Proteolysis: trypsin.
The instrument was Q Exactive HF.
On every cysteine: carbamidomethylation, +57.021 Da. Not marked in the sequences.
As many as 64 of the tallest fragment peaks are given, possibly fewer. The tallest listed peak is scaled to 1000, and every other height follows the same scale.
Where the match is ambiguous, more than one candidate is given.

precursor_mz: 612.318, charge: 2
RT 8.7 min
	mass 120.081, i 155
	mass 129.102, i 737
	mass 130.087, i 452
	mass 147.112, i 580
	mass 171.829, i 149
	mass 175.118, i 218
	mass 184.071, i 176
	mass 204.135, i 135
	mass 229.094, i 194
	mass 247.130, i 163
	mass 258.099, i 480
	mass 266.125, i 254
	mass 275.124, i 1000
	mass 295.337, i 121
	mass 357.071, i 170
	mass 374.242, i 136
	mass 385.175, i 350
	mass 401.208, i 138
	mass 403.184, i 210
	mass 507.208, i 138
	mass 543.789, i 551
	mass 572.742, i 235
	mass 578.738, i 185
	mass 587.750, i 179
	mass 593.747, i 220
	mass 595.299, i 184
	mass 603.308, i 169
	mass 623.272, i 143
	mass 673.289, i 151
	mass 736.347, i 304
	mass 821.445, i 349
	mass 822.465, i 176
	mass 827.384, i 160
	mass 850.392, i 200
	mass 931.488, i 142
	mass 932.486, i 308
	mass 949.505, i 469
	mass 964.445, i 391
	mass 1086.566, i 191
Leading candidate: HHQGYINNLK
Est. probability: 99%
Modifications: none
Molecular formula: C54H82N18O15
Calculated mass: 1222.6207 Da
Intensity explained: 67%
Bonds covered: 8 of 9
Residues the ladder does not order: G4-Y5
Identified fragments: y1 = 147.11, y3 = 374.24, y7 = 821.45, y8 = 949.51, y9 = 1086.57, y9^2+ = 543.79, b2 = 275.12, b3 = 403.18, b5 = 623.27, b6 = 736.35, b7 = 850.39, b8 = 964.45, y1-H2O = 129.10, y1-NH3 = 130.09, y8-NH3 = 932.49, b3-H2O = 385.18, a2 = 247.13, prec-H2O^2+ = 603.31, internal NN = 229.09, internal HQ = 266.13